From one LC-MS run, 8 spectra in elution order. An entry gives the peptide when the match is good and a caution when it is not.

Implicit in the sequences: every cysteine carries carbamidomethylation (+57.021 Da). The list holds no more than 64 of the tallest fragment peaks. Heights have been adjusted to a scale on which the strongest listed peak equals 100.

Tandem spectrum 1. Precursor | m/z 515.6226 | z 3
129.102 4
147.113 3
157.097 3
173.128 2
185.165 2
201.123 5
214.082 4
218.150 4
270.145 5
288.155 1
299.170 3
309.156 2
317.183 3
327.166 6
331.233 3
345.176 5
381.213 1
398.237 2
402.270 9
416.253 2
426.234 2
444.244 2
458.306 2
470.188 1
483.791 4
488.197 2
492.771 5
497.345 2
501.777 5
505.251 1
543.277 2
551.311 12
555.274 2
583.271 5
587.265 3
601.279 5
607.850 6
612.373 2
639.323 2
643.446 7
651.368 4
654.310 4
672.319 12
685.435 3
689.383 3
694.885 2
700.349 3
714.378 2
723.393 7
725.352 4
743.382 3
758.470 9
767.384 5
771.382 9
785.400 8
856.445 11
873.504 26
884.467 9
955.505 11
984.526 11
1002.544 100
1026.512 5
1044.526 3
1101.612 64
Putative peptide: TNAQWALVKELAAK picked at isotope +2 [75%]
Assignments: {"y_1-H2O": 129.102, "y_1": 147.113, "y_2-NH3": 201.123, "y_2": 218.150, "y_4": 402.270, "b_5-H2O": 583.271, "b_5": 601.279, "b_6-H2O": 654.310, "b_6": 672.319, "y_7": 758.470, "b_7-H2O": 767.384, "b_7": 785.400, "b_8": 884.467}

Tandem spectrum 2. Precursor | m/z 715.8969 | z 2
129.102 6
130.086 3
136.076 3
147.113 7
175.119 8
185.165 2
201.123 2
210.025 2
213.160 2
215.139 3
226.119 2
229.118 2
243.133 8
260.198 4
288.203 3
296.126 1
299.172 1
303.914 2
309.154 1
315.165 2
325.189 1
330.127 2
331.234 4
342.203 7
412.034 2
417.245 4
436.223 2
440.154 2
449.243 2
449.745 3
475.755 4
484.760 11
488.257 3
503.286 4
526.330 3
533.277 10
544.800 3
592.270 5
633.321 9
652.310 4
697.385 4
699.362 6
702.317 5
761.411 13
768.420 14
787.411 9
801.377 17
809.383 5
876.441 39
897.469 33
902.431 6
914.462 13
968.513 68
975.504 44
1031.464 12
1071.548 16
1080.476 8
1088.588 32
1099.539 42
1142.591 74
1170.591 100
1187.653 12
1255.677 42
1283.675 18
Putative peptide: IEVLVDKTDELR picked at isotope +1 [99%]
Assignments: {"y_1": 175.119, "internal VL-CO": 185.165, "internal EV-CO": 201.123, "internal VL": 213.160, "a_2": 215.139, "internal EV": 229.118, "b_2": 243.133, "y_2": 288.203, "b_3": 342.203, "y_3": 417.245, "y_8²⁺": 488.257, "y_9²⁺": 544.800, "y_5": 633.321, "y_6": 761.411, "y_7": 876.441, "y_8": 975.504, "y_9": 1088.588, "b_10": 1142.591, "y_10": 1187.653, "b_11": 1255.677}

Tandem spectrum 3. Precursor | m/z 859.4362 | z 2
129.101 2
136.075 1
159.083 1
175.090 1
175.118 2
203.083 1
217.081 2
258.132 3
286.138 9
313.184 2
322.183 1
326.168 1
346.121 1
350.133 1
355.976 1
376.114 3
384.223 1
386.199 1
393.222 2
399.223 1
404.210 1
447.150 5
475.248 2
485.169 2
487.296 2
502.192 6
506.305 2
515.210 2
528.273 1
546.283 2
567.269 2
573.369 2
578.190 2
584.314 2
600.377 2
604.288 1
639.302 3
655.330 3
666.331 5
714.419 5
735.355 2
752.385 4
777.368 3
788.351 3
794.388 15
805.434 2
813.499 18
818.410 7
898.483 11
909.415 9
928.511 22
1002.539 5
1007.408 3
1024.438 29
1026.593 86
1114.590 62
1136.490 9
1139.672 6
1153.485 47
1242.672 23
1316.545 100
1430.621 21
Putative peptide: SEEQKWDVNLGALAR picked at isotope +2 [99%]
Assignments: {"y_1": 175.118, "b_2": 217.081, "internal GALA": 313.184, "b_3": 346.121, "internal VNLG": 384.223, "internal EQK": 386.199, "y_5": 487.296, "y_6": 600.377, "y_7": 714.419, "b_6": 788.351, "y_9": 928.511, "y_10": 1114.590, "y_11": 1242.672}

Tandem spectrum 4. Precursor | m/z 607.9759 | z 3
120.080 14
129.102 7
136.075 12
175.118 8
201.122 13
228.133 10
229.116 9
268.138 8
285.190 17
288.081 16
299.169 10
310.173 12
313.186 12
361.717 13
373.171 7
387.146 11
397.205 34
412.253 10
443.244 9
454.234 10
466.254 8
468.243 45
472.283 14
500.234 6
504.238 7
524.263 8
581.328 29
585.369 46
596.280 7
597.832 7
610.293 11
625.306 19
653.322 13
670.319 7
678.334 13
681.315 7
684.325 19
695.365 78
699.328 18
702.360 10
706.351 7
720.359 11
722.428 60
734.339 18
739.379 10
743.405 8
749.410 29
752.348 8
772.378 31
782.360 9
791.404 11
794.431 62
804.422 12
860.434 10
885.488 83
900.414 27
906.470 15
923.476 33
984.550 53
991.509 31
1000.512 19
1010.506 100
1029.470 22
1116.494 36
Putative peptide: AGAIVN(deam)GDISEVNLASYK [90%]
Assignments: {"y_1-H2O": 129.102, "immonium Y": 136.075, "a_4": 285.190, "internal N(deam)GD": 288.081, "internal NLA": 299.169, "y_2": 310.173, "b_4": 313.186, "internal GDIS": 373.171, "internal VN(deam)GD": 387.146, "y_3": 397.205, "b_5": 412.253, "y_4": 468.243, "y_5": 581.328, "y_6-NH3": 678.334, "b_8-H2O": 681.315, "y_6": 695.365, "b_8": 699.328, "y_7": 794.431, "y_8": 923.476, "y_9": 1010.506}

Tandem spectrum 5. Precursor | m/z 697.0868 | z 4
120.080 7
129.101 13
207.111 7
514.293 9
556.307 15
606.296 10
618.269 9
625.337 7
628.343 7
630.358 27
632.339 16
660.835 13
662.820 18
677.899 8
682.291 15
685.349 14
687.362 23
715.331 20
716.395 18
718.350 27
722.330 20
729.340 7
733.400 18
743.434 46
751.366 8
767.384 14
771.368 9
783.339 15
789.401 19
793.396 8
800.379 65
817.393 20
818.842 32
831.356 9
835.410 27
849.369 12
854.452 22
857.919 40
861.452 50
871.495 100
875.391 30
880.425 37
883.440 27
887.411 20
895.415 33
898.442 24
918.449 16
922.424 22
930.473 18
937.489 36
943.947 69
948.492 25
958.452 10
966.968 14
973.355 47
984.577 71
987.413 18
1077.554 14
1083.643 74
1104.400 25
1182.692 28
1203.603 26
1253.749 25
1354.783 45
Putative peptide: no peptide assigned

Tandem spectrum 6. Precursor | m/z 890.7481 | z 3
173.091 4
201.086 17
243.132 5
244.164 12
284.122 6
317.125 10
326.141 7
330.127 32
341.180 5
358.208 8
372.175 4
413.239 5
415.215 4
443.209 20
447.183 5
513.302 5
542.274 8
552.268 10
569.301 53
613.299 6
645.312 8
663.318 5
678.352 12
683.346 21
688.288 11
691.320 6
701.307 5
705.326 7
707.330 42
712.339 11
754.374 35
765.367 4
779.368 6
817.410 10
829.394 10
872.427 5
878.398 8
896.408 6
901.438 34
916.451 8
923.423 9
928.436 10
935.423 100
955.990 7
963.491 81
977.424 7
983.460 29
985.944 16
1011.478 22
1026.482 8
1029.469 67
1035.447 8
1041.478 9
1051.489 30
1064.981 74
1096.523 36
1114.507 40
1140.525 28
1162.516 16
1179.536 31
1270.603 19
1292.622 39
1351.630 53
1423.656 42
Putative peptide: no peptide assigned

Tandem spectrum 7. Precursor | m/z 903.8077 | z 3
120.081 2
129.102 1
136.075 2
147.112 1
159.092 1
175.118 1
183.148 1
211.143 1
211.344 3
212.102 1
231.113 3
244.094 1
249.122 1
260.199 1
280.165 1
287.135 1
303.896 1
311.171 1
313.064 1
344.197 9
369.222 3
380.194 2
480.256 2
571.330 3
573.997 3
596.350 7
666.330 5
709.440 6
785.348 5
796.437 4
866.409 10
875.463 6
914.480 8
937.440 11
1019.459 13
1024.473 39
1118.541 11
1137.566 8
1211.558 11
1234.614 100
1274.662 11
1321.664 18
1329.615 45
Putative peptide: DKLNQYLLATNLSPLSAAEWAAYR picked at isotope +1 [90%]
Assignments: {"immonium Y": 136.075, "immonium W": 159.092, "y_1": 175.118, "internal PL-CO": 183.148, "internal PL": 211.143, "internal ATN": 287.135, "y_4": 480.256, "y_5": 666.330, "y_7": 866.409, "b_7": 875.463, "y_8": 937.440, "y_9": 1024.473, "y_10": 1137.566, "y_11": 1234.614, "b_11": 1274.662, "y_12": 1321.664}

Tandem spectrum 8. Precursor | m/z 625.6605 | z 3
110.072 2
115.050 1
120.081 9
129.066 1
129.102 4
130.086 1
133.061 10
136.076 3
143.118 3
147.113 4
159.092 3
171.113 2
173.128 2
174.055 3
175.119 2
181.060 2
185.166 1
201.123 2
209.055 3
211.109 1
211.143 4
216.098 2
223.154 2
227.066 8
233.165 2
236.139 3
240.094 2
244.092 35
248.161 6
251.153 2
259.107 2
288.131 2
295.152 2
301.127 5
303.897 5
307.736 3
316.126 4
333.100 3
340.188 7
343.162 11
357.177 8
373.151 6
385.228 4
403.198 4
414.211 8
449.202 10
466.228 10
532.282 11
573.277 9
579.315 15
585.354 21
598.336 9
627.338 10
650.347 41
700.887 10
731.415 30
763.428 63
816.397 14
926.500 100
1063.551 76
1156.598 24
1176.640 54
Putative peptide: DQVDQLLHYLALW(diox)TK [90%]
Assignments: {"immonium H": 110.072, "y_1-H2O": 129.102, "y_1-NH3": 130.086, "immonium Y": 136.076, "y_1": 147.113, "immonium W": 159.092, "a_2": 216.098, "internal LH-CO": 223.154, "b_2-NH3": 227.066, "b_2": 244.092, "y_2": 248.161, "internal LH": 251.153, "internal HY": 301.127, "b_3": 343.162, "internal DQL": 357.177, "internal ALW(diox)": 403.198, "internal LHY": 414.211, "y_3-NH3": 449.202, "y_3": 466.228, "y_8²⁺": 532.282, "y_4": 579.315, "y_5": 650.347, "y_11-NH3²⁺": 700.887, "y_6": 763.428, "y_7": 926.500, "y_8": 1063.551, "y_9": 1176.640}

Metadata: Sample from Polytomella sp. SAG 198.80. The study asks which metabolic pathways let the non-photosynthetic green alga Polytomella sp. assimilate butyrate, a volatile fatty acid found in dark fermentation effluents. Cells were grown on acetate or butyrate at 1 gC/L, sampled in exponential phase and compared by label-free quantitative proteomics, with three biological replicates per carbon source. Total cell proteins stacked in 12% SDS-PAGE, in-gel trypsin digestion; nanoLC-MS/MS on Ultimate 3000 RSLCnano with C18 column (80 min gradient) and Q Exactive HF; label-free MS1 quantification. The sample: strain: SAG 198.80; material: cells; medium: HAP medium with acetate (1 gC/L); time: exponential growth phase. enzyme=trypsin. The instrument used was Q Exactive HF.